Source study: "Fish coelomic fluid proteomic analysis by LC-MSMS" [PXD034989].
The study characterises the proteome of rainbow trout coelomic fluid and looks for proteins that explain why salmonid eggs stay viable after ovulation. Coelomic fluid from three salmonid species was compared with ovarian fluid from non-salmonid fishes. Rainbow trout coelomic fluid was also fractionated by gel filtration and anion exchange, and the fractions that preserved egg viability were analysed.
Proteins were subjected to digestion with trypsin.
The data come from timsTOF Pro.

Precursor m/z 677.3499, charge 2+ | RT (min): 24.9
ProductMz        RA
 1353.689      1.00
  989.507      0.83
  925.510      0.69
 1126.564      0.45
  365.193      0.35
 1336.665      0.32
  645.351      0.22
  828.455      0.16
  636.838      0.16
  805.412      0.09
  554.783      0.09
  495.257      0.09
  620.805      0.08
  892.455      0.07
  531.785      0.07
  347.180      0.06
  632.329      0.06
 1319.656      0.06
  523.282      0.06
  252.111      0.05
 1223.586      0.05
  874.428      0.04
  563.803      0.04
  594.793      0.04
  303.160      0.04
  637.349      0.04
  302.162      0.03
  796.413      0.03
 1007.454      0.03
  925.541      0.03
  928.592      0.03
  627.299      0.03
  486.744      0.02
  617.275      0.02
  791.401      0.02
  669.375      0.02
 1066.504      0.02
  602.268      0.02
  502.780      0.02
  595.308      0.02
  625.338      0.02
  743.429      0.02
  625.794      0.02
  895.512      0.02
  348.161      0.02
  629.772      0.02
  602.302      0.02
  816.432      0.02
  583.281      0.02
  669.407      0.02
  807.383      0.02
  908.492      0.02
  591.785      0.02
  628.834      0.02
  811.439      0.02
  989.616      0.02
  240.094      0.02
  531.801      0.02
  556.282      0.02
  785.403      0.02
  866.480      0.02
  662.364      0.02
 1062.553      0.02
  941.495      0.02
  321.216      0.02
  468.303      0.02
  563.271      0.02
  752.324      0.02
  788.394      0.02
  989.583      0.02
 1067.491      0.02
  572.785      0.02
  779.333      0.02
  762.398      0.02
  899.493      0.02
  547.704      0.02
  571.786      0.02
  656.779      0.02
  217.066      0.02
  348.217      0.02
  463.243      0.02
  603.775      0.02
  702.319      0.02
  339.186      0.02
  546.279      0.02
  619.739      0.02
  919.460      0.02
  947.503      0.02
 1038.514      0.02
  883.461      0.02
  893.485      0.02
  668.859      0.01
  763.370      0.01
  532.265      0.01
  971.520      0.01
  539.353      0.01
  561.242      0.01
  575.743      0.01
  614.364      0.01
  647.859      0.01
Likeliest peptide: LNHPSQELM[+15.9949]LR
Confidence: firm, 99%
Mods: oxidation on M9
Molecular formula: C57H96N18O18S
Monoisotopic mass: 1352.6871 Da
Mass error: -1.3 ppm
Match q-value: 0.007
Precursor neutral mass: 1352.685 Da
Marked peaks: {"339.186": "y5^2", "892.455": "y7", "989.507": "y8", "495.257": "y8^2", "1126.564": "y9", "620.805": "y10^2", "365.193": "b3", "919.460": "b8", "1066.504": "b9", "788.394": "y6-17", "828.455": "y7-64", "925.510": "y8-64", "486.744": "y8-17^2", "554.783": "y9-18^2", "1223.586": "y10-17", "347.180": "b3-18", "348.161": "b3-17", "645.351": "prec-64^2", "1353.689": "prec"}